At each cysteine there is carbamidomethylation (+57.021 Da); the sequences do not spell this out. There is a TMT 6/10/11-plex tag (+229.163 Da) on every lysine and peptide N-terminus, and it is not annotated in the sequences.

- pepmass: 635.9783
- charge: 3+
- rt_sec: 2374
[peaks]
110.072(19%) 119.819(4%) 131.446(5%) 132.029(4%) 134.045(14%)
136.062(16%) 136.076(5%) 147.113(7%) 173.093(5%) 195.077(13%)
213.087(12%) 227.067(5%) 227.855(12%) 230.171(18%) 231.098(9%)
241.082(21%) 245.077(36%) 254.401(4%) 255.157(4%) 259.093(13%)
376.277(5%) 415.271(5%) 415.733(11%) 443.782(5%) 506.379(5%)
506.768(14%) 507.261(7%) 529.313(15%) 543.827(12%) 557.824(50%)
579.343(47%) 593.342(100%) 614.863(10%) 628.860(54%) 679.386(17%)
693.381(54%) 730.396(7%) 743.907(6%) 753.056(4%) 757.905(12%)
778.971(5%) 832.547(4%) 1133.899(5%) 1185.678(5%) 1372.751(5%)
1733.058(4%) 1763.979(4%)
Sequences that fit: {"KNQGGGGGAAEEEED": 0.99}
Modified residues: only the fixed ones; Error: +0.7 ppm; Share of listed intensity explained: 59%; Cleavages seen: 9 of 14; Source protein: Small ribosomal subunit protein uS4 (RpS9, P55935)
Fragment matches:
m/z 134.045: y1
m/z 230.171: intact tag
m/z 231.098: int. EE-CO
m/z 241.082: int. EE-H2O
m/z 245.077: y2-H2O
m/z 259.093: int. EE
m/z 415.271: b3^2
m/z 443.782: b4^2
m/z 529.313: b7^2
m/z 557.824: b8^2
m/z 593.342: b9^2
m/z 628.860: b10^2
m/z 693.381: b11^2
m/z 757.905: b12^2
m/z 1185.678: b9

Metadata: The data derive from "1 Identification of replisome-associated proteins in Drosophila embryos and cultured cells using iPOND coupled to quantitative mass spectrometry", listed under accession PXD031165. The origin of the sample is Drosophila melanogaster. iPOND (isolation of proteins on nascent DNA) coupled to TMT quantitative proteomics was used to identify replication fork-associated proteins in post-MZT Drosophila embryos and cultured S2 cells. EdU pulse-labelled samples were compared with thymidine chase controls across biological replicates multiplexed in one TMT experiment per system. Sample conditions: extract: iPOND streptavidin pull-down of EdU-labelled nascent chromatin; multiplexed conditions: EdU pulse and thymidine chase replicates. The protease used was trypsin. These are HCD spectra.